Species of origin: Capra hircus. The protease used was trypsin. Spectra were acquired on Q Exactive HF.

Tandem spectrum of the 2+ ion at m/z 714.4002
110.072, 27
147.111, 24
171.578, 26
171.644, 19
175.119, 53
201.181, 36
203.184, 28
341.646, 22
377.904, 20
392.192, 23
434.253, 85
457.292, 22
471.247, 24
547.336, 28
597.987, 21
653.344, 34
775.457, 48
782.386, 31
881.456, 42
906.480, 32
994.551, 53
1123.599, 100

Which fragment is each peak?
y1 at 175.119, y5 at 653.344, y6 at 782.386, y7 at 881.456, y8 at 994.551, b1 at 434.253, b2 at 547.336, b4 at 775.457, b5 at 906.480, y3-NH3 at 392.192

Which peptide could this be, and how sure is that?
[iTRAQ8plex]-EIVEMLFSR
Assignment confidence: 0.90
Also possible: nothing close

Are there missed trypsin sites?
No missed sites.

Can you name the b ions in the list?
b1, b2, b4 and b5.

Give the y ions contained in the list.
y1, y5, y6, y7 and y8.

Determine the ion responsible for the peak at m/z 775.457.
The ion b4 gives the peak at m/z 775.457; it corresponds to the first 4 residues (EIVE), charge 1+.